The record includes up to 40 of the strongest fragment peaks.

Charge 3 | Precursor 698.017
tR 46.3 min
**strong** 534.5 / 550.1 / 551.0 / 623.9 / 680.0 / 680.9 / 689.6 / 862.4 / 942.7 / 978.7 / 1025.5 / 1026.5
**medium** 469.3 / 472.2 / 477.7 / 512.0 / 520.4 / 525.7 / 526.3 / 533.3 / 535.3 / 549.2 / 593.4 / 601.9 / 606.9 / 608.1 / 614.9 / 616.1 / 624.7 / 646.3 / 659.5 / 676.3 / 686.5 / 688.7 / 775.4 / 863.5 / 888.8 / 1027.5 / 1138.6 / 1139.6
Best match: HAYKNPNEIYSEISEVAK
Reliability: highly likely
Runners-up: none
Share of listed intensity explained: 41%; Bond coverage: 7 of 17; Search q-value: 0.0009; Observed mass: 2091.029 Da
Peak labels:
- 472.2: a4
- 477.7: b8^2+
- 533.3: y5
- 534.5: b9^2+
- 606.9: b10-H2O^2+
- 646.3: y6
- 659.5: b11^2+
- 775.4: y7
- 862.4: y8
- 863.5: y8 isotope
- 942.7: y16^2+
- 1025.5: y9
- 1026.5: y9 isotope
- 1138.6: y10
- 1139.6: y10 isotope

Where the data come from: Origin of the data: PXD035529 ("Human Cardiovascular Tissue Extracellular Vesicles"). Enzyme used for proteolysis: trypsin. Spectra were acquired by CID fragmentation; the instrument was Orbitrap Fusion Lumos. Low-resolution MS/MS; allow 0.5 m/z on fragment masses.